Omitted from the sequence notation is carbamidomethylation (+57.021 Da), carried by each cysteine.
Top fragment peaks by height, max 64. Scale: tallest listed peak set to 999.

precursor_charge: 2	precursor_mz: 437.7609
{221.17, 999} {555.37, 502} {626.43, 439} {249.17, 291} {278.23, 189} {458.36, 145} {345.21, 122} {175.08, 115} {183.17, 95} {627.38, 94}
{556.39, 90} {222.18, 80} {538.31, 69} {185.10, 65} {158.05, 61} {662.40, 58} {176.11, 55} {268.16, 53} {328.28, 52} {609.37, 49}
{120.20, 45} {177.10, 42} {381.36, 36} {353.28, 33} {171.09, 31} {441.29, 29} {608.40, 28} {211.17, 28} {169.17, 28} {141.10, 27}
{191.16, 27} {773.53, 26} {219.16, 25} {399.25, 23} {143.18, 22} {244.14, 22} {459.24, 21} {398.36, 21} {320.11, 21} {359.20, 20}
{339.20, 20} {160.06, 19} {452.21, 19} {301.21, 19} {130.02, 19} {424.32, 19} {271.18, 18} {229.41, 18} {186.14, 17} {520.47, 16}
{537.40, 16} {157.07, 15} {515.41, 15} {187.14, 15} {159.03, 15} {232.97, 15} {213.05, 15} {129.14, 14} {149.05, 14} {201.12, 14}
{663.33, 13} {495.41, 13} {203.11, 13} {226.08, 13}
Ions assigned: 120.20 = immonium F | 158.05 = y1-NH3 | 175.08 = y1 | 221.17 = a2 | 249.17 = b2 | 278.23 = y5^2 | 320.11 = b3 | 328.28 = y3-NH3 | 345.21 = y3 | 399.25 = b4-H2O | 441.29 = y4-NH3 | 458.36 = y4 | 459.24 = y4 isotope | 538.31 = y5-NH3 | 555.37 = y5 | 556.39 = y5 isotope | 608.40 = y6-H2O | 609.37 = y6-NH3 | 626.43 = y6 | 627.38 = y6 isotope | 773.53 = y7
Putative peptide: TFAPLGLR
Assignment confidence: secure
Modified residues: none
Elemental formula: C41H67N11O10
Theoretical neutral mass: 873.5072 Da
Error: +0.0 ppm
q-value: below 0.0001
Species: Mycolicibacterium smegmatis
Stretches of unproven order: G6-L7

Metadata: Sampled organism(s): Mycolicibacterium smegmatis. Sample details: material: whole cells; medium: Middlebrook 7H9; time: mid-exponential phase (OD600 0.8); genotype: nagA deletion mutant. Proteins were cut into peptides with trypsin. MS/MS acquired on Orbitrap Fusion. Fragment tolerance: 0.5 m/z.